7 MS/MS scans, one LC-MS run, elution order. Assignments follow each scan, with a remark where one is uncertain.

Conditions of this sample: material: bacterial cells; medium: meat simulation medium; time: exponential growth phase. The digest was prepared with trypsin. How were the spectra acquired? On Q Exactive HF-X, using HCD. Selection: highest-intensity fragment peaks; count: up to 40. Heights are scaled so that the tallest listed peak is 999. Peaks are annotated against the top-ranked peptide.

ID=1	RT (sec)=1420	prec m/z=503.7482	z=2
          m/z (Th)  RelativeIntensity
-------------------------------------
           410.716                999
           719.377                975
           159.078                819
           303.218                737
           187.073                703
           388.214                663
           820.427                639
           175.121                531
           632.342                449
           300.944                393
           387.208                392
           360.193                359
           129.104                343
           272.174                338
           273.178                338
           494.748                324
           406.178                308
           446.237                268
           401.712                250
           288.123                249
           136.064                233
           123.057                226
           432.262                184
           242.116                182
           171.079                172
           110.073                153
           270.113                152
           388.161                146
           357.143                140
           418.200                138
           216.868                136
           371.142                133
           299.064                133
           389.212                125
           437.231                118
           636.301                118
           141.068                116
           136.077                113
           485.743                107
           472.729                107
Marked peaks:
| m/z | ion |
|---|---|
| 175.121 | y1 |
| 303.218 | y2 |
| 432.262 | y3 |
| 632.342 | y5 |
| 719.377 | y6 |
| 360.193 | y6 2+ |
| 820.427 | y7 |
| 410.716 | y7 2+ |
| 446.237 | y8 2+ |
| 187.073 | b2 |
| 288.123 | b3 |
| 401.712 | y7-H2O 2+ |
| 437.231 | y8-H2O 2+ |
| 270.113 | b3-H2O |
| 357.143 | b4-H2O |
| 159.078 | a2 |
| 494.748 | p-H2O 2+ |
Plausible peptides:
- DATSEAEKR | 99%

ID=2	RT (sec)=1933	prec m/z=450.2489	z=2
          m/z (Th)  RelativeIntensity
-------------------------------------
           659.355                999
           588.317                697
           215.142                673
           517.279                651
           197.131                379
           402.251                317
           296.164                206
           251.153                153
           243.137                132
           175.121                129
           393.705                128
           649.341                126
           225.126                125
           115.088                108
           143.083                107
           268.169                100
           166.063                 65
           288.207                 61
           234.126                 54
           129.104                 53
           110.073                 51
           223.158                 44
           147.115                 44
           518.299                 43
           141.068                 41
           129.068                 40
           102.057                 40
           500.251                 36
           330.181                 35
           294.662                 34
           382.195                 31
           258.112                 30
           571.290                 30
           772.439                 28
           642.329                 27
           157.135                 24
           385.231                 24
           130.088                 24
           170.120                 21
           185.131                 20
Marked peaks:
| m/z | ion |
|---|---|
| 147.115 | y1 |
| 518.299 | y5 |
| 649.341 | y6 |
| 393.705 | y7 2+ |
| 251.153 | b2 |
| 382.195 | b3 |
| 129.104 | y1-H2O |
| 130.088 | y1-NH3 |
| 223.158 | a2 |
| 110.073 | imm. H |
Plausible peptides:
- LHMAATQK | 75%

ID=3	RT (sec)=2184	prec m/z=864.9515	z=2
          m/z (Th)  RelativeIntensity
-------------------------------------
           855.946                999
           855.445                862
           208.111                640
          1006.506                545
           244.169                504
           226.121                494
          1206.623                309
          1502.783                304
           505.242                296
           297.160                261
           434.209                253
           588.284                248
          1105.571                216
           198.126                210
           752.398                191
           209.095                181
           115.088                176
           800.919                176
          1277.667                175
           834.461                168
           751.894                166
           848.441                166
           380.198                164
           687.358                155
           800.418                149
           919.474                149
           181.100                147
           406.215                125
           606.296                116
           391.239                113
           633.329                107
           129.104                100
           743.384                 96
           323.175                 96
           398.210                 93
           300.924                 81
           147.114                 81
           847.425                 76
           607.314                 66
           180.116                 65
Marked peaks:
| m/z | ion |
|---|---|
| 147.114 | y1 |
| 244.169 | y2 |
| 391.239 | y3 |
| 848.441 | y7 |
| 919.474 | y8 |
| 1006.506 | y9 |
| 1105.571 | y10 |
| 1206.623 | y11 |
| 1277.667 | y12 |
| 1502.783 | y14 |
| 751.894 | y14 2+ |
| 800.418 | y15 2+ |
| 226.121 | b2 |
| 323.175 | b3 |
| 129.104 | y1-H2O |
| 743.384 | y14-NH3 2+ |
| 208.111 | b2-H2O |
| 209.095 | b2-NH3 |
| 434.209 | b4-NH3 |
| 505.242 | b5-NH3 |
| 606.296 | b6-NH3 |
| 198.126 | a2 |
| 855.445 | p-H2O 2+ |
| 855.946 | p-NH3 2+ |
| 297.160 | internal-PQA |
| 398.210 | internal-PQAT |
| 752.398 | y14 2+ isotope |
| 800.919 | y15 2+ isotope |
Plausible peptides:
- QPPQATVSASQQNFPK picked at isotope +1 | 99%

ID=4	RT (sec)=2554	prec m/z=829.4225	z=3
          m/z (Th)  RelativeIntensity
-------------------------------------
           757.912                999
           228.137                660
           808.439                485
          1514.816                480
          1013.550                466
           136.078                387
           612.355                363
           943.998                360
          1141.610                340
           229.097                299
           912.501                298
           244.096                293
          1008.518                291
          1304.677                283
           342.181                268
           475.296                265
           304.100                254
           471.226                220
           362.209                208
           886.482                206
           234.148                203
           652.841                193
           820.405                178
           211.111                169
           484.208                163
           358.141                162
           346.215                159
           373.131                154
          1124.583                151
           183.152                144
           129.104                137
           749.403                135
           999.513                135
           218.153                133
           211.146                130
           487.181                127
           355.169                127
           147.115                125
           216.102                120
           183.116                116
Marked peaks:
| m/z | ion |
|---|---|
| 147.115 | y1 |
| 234.148 | y2 |
| 362.209 | y3 |
| 475.296 | y4 |
| 612.355 | y5 |
| 912.501 | y8 |
| 1013.550 | y9 |
| 1141.610 | y10 |
| 1304.677 | y11 |
| 652.841 | y11 2+ |
| 1514.816 | y13 |
| 757.912 | y13 2+ |
| 808.439 | y14 2+ |
| 886.482 | y16 2+ |
| 943.998 | y17 2+ |
| 1008.518 | y18 2+ |
| 228.137 | b2 |
| 342.181 | b3 |
| 471.226 | b4 |
| 129.104 | y1-H2O |
| 1124.583 | y10-NH3 |
| 749.403 | y13-NH3 2+ |
| 999.513 | y18-H2O 2+ |
| 211.111 | b2-NH3 |
| 183.152 | internal-PL-CO |
| 211.146 | internal-PL |
| 216.102 | internal-QS |
| 229.097 | internal-NN |
| 244.096 | internal-NE |
| 358.141 | internal-NNE |
| 487.181 | internal-NNEE |
| 136.078 | imm. Y |
Plausible peptides:
- INNEEN[Deamidated]GVTPLYQTSNVHLQSK | 99%

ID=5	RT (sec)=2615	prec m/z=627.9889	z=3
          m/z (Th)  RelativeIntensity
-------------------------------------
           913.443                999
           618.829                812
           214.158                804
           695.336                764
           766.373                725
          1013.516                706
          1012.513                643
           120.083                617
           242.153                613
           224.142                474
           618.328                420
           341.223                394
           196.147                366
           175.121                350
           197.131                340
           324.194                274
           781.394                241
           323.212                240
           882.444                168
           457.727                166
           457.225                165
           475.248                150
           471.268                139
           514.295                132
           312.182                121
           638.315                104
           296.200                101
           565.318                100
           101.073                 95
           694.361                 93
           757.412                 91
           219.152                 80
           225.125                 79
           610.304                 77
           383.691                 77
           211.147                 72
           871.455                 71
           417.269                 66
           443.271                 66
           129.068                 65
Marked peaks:
| m/z | ion |
|---|---|
| 175.121 | y1 |
| 565.318 | y4 |
| 694.361 | y5 |
| 781.394 | y6 |
| 882.444 | y7 |
| 417.269 | b3 |
| 757.412 | b6 |
| 871.455 | b7 |
| 101.073 | imm. Q |
| 120.083 | imm. F |
Plausible peptides:
- FRLPNENQTSENYLR picked at isotope +1 | 90%

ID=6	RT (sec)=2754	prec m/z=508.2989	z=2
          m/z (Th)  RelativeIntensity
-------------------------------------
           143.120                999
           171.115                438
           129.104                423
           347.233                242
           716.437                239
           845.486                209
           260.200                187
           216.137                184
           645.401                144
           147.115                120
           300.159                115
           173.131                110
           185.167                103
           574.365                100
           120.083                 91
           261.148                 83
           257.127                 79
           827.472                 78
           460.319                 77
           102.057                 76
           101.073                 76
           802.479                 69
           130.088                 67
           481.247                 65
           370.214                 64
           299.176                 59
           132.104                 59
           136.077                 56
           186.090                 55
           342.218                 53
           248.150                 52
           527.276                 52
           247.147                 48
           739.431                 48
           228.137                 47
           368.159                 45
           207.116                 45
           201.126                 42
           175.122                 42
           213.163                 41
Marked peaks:
| m/z | ion |
|---|---|
| 132.104 | y1 |
| 260.200 | y2 |
| 347.233 | y3 |
| 460.319 | y4 |
| 574.365 | y5 |
| 645.401 | y6 |
| 716.437 | y7 |
| 845.486 | y8 |
| 171.115 | b2 |
| 300.159 | b3 |
| 827.472 | y8-H2O |
| 143.120 | a2 |
| 173.131 | internal-IS-CO |
| 186.090 | internal-AN |
| 201.126 | internal-IS |
| 216.137 | internal-SK |
| 228.137 | internal-NI |
| 257.127 | internal-AAN |
| 299.176 | internal-ANI |
| 370.214 | internal-AANI |
Plausible peptides:
- GLQ[Deamidated]AANISKL | 99%

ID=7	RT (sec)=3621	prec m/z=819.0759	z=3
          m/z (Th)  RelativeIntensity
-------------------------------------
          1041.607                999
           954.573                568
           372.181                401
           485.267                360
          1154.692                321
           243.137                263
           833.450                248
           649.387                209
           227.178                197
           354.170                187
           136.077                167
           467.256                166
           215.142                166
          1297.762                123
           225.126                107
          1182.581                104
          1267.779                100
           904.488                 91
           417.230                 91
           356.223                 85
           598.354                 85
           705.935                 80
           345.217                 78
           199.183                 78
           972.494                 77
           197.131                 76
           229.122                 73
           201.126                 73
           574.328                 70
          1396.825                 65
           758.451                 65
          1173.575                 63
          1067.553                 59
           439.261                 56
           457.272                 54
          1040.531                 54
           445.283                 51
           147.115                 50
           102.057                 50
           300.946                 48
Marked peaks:
| m/z | ion |
|---|---|
| 147.115 | y1 |
| 833.450 | y7 |
| 417.230 | y7 2+ |
| 904.488 | y8 |
| 1067.553 | y9 |
| 1182.581 | y10 |
| 229.122 | b2 |
| 972.494 | b8 |
| 1173.575 | b10 |
| 201.126 | a2 |
| 102.057 | imm. E |
| 136.077 | imm. Y |
Plausible peptides:
- VEDMRDILSNVDYAPIEAEFK picked at isotope +1 | 85%